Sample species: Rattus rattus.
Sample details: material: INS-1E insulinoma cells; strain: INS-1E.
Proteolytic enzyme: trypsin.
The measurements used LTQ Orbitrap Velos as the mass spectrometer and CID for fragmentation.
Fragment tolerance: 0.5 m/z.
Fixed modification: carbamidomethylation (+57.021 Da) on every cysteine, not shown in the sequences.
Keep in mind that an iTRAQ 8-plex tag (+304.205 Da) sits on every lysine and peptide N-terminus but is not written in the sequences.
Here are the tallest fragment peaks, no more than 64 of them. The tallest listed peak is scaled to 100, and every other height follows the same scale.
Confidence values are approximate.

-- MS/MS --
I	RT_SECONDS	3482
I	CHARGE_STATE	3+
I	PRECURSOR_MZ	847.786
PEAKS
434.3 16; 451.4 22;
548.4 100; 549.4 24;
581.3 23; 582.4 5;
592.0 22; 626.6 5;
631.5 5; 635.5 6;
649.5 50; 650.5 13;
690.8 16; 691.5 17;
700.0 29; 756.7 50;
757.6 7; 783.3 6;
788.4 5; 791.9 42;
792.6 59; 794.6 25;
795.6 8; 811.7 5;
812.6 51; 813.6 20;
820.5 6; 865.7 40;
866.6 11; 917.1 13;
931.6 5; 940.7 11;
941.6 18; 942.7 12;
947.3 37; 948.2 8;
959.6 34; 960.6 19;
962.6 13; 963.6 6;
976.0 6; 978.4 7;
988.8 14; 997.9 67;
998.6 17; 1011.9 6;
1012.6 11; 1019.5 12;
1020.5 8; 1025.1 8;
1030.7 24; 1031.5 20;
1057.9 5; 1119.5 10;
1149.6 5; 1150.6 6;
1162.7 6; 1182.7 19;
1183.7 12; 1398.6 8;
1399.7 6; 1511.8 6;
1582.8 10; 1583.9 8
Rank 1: EFPGNLGYSELAFYTPK (0.99)
Modified residues: only the fixed ones | Calculated monoisotopic mass: 2540.3412 Da | Intensity explained: 77% | Backbone bonds with an ion: 13 of 16 | Source protein: Vacuolar protein sorting-associated protein 18 homolog (Vps18, F7F0E9) | Position in protein: 260-276 | Precursor neutral mass: 2540.336 Da
Assigned peaks: b1 434.3; y1 451.4; y2 548.4; y2 isotope 549.4; b2 581.3; b2 isotope 582.4; b8 2+ 592.0; b9-H2O 2+ 626.6; y3-H2O 631.5; b9 2+ 635.5; y3 649.5; y3 isotope 650.5; b10-H2O 2+ 690.8; b10 2+ 700.0; b11 2+ 756.7; b12 2+ 791.9; y4-H2O 794.6; y4 812.6; y4 isotope 813.6; b13 2+ 865.7; y5-H2O 941.6; y5-H2O isotope 942.7; b14 2+ 947.3; y5 959.6; y5 isotope 960.6; b6 962.6; b6 isotope 963.6; b15-H2O 2+ 988.8; b15 2+ 997.9; y6-H2O 1012.6; b7 1019.5; b7 isotope 1020.5; y6 1030.7; b8 1182.7; b8 isotope 1183.7; b11 1511.8; b12 1582.8; b12 isotope 1583.9